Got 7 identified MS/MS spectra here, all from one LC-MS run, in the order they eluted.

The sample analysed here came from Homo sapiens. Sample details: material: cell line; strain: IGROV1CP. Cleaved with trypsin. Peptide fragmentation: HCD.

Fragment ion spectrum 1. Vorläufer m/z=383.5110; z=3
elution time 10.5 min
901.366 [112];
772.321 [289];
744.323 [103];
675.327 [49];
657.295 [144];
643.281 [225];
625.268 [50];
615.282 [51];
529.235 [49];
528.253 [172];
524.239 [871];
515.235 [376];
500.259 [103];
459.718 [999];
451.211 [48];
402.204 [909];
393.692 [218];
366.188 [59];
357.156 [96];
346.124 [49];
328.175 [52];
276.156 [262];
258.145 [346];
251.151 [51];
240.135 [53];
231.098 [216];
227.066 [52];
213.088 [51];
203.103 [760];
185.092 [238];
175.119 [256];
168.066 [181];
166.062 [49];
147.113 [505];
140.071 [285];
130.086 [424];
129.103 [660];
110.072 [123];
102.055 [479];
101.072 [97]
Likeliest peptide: TEDQRNEEK
Confidence in the match: 0.99
Chemical formula: C44H73N15O21
Annotated peaks: 101.07: imm. Q; 102.06: imm. E; 129.10: y1-H2O; 130.09: y1-NH3; 147.11: y1; 203.10: y3^2+; 213.09: b2-H2O; 231.10: b2; 258.15: y2-H2O; 276.16: y2; 346.12: b3; 393.69: y6-NH3^2+; 402.20: y6^2+; 459.72: y7^2+; 515.24: y8-H2O^2+; 524.24: y8^2+; 528.25: internal QRNE; 529.24: internal EDQR; 744.32: b6

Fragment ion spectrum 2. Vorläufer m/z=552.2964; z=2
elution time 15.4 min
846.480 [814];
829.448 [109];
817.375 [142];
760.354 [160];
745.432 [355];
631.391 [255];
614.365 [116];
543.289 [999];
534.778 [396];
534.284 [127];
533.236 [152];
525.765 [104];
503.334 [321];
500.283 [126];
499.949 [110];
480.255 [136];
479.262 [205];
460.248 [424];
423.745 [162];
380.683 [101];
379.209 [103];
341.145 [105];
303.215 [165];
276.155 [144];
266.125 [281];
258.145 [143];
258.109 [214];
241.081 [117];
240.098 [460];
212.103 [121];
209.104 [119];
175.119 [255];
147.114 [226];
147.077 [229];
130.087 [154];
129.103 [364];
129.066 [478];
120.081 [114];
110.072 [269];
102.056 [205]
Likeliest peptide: EQTNQSLRK
Confidence in the match: 0.99
Chemical formula: C44H78N16O17
Annotated peaks: 102.06: a1; 129.10: y1-H2O; 130.09: y1-NH3; 147.11: y1; 240.10: b2-H2O; 241.08: b2-NH3; 258.11: b2; 303.22: y2; 341.15: b3-H2O; 423.75: y7^2+; 479.26: y8-NH3^2+; 503.33: y4; 543.29: parent-H2O^2+; 614.37: y5-NH3; 631.39: y5; 745.43: y6; 829.45: y7-NH3; 846.48: y7

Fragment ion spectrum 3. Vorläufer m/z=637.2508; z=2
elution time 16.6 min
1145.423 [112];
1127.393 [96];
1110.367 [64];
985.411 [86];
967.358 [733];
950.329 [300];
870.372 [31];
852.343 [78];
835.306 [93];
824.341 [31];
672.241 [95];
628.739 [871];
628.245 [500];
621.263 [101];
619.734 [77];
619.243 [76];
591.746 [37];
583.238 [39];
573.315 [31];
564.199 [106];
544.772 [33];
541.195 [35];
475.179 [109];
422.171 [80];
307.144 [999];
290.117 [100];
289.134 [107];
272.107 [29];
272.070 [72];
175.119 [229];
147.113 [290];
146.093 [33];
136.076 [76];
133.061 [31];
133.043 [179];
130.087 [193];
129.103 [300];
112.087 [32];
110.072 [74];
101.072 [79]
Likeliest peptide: QC[Carbamidomethyl]DREYDC[Carbamidomethyl]K
Confidence in the match: 0.99
Chemical formula: C49H76N16O20S2
Annotated peaks: 101.07: a1; 112.09: imm. R-NH3; 129.10: y1-H2O; 130.09: y1-NH3; 133.04: imm. C(cam); 136.08: imm. Y; 147.11: y1; 272.07: b2-NH3; 272.11: b4-NH3^2+; 289.13: y2-H2O; 290.12: y2-NH3; 307.14: y2; 422.17: y3; 475.18: b7-H2O^2+; 564.20: b8^2+; 628.25: parent-H2O^2+; 628.74: parent-NH3^2+; 672.24: b5-NH3; 835.31: b6-NH3; 870.37: y6; 950.33: b7-NH3; 967.36: b7; 985.41: y7; 1110.37: b8-NH3; 1127.39: b8; 1145.42: y8

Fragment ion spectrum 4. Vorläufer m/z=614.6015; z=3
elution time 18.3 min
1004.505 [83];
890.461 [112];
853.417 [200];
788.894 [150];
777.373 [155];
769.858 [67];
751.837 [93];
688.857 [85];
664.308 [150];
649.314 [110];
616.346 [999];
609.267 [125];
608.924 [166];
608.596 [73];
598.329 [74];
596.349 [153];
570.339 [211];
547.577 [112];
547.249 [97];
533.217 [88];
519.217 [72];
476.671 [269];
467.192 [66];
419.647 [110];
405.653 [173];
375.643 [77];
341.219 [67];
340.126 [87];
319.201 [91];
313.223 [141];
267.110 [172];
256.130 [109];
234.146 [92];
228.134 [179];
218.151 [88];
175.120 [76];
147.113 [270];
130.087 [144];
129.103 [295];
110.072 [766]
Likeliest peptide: SDHSNC[Carbamidomethyl]HNIQTNDTAK
Confidence in the match: 0.99
Chemical formula: C71H112N26O30S
Annotated peaks: 110.07: imm. H; 129.10: y1-H2O; 130.09: y1-NH3; 147.11: y1; 218.15: y2; 228.13: internal NI; 319.20: y3; 340.13: b3; 419.65: b7^2+; 476.67: b8^2+; 533.22: b9^2+; 547.25: y14^3+; 608.60: parent-H2O^3+; 608.92: parent-NH3^3+; 649.31: y6; 751.84: y13^2+; 777.37: y7; 890.46: y8; 1004.51: y9

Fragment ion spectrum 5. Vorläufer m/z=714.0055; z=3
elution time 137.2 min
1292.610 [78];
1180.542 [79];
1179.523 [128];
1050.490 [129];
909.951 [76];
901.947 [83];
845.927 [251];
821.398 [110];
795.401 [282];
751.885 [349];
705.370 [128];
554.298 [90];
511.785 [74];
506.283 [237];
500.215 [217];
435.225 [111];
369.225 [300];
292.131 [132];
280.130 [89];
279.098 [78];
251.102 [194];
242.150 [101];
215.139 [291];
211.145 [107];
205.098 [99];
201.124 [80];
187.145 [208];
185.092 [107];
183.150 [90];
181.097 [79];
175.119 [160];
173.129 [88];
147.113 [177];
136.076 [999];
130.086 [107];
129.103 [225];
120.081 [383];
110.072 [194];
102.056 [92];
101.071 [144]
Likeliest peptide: [Carbamyl]-DYQTSPLLETQAEDHPPR
Confidence in the match: 0.99
Chemical formula: C91H138N26O34
Annotated peaks: 101.07: imm. Q; 102.06: imm. E; 110.07: imm. H; 136.08: imm. Y; 175.12: y1; 183.15: internal PL-CO; 185.09: internal SP; 211.15: internal PL; 292.13: internal YQ; 369.23: y3; 506.28: y4; 751.89: y13^2+; 795.40: y14^2+; 821.40: y7; 845.93: y15^2+; 909.95: y16^2+; 1050.49: y9; 1292.61: y11

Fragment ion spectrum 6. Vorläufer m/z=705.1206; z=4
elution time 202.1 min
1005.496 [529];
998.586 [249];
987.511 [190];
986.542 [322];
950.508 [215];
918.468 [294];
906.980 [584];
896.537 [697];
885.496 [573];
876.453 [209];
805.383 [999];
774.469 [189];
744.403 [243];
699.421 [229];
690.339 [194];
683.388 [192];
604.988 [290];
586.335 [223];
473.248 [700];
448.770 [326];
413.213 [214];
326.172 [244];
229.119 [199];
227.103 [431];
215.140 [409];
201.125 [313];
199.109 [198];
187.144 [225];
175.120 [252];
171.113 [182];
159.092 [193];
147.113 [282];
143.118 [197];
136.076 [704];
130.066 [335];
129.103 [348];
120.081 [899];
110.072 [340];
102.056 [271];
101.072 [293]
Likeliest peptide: RVTFGEDLSPEVFDESLPANTPLRK
Confidence in the match: 0.90
Chemical formula: C125H197N33O41
Annotated peaks: 102.06: imm. E; 120.08: imm. F; 129.10: y1-H2O; 147.11: y1; 326.17: internal PEV; 448.77: y8^2+; 604.99: y16^3+; 744.40: y13^2+; 805.38: b7; 896.54: y8; 906.98: y16^2+; 918.47: b8; 950.51: y17^2+; 1005.50: b9

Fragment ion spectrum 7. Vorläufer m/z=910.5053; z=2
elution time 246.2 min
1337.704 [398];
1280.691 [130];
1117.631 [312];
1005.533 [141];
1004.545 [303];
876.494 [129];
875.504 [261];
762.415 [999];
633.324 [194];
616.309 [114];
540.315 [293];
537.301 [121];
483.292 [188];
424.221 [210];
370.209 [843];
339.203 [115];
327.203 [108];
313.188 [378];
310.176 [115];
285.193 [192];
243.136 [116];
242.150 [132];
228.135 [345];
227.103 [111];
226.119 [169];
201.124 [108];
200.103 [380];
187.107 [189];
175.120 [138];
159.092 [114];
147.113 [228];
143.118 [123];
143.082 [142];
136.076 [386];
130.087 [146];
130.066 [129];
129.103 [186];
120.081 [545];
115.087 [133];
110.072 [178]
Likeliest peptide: [Carbamyl]-VGLGLGYLELPQINYK
Confidence in the match: 0.99
Chemical formula: C85H134N20O24
Annotated peaks: 115.09: a1; 129.10: y1-H2O; 130.09: y1-NH3; 136.08: imm. Y; 143.08: b1; 147.11: y1; 200.10: b2; 226.12: internal PQ; 228.14: internal IN; 242.15: internal QI; 243.14: internal LE; 285.19: a3; 310.18: y2; 313.19: b3; 339.20: internal LPQ; 370.21: b4; 424.22: y3; 483.29: b5; 537.30: y4; 540.32: b6; 616.31: internal PQINY; 762.42: y6; 875.50: y7; 1004.55: y8; 1117.63: y9; 1280.69: y10; 1337.70: y11